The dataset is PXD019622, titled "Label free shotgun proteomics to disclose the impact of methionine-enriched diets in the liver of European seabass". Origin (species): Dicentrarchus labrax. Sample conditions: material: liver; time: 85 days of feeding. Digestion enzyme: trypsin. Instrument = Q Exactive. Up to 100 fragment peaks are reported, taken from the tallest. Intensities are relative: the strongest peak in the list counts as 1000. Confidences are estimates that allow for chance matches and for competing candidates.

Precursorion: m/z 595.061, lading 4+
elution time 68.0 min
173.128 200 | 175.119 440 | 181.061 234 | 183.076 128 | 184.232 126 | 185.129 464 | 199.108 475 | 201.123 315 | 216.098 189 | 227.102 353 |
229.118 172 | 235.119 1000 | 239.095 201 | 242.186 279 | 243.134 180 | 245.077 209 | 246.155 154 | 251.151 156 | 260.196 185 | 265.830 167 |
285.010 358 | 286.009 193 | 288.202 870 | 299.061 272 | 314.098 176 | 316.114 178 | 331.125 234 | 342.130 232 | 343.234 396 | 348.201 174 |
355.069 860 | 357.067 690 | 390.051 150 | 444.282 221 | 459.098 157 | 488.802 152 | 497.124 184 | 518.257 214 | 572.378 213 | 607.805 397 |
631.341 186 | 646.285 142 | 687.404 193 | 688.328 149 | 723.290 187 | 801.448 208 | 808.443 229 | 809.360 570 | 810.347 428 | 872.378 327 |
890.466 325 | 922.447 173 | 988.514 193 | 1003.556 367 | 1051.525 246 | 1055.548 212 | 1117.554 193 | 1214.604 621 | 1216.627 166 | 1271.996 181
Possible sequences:
1) LKPHLMSQDIPEDWDKTPVK [probable, 90%]
PTMs: none; Molecular formula: C107H169N27O32S; Theoretical neutral mass: 2376.2148 Da; Backbone bonds with an ion: 8 of 19; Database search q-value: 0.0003; Observed mass: 2376.215 Da
Assignments: y3+ 343.23, y4+ 444.28, y5+ 572.38, y6+ 687.40, y8+ 988.51, y9+ 1117.55, y10+ 1214.60, y10++ 607.81, b2+ 242.19